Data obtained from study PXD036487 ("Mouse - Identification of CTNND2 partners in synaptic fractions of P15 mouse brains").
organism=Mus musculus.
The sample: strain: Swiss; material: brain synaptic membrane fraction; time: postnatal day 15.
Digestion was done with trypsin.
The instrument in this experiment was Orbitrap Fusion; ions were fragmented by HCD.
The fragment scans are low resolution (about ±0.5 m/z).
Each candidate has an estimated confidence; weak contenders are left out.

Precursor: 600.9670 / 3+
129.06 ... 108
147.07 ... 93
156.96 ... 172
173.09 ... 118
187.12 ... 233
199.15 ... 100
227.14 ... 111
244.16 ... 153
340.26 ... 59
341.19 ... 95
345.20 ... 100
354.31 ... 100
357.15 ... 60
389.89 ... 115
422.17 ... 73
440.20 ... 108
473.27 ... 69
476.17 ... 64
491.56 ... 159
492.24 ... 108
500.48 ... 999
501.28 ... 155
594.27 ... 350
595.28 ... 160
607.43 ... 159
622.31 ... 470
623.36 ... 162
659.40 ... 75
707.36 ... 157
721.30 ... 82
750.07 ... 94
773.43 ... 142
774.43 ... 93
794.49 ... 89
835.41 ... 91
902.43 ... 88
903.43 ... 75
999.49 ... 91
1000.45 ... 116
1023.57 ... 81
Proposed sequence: HSAGSPGIASTNVPSYQK
Assignment confidence: fairly confident, 90%
Precursor mass error: -0.6 ppm
Intensity explained: 34%
Bond coverage: 8 of 17
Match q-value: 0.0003
Protein: Myotubularin-related protein 13 (Sbf2, E9PXF8)
Position in protein: 1706-1723
Species: Mus musculus
Measured neutral mass: 1799.879 Da
Order not fixed by the main ion series: H1-S5, P6-G7, S10-T11, P14-Q17
Fragment assignments:
y1	147.07
b8++	354.31
b9++	389.89
b5-H2O	422.17
b5	440.20
b7	594.27
b7 isotope	595.28
y5	622.31
y5 isotope	623.36
b8	707.36
y6	721.30
y7	835.41
y9	1023.57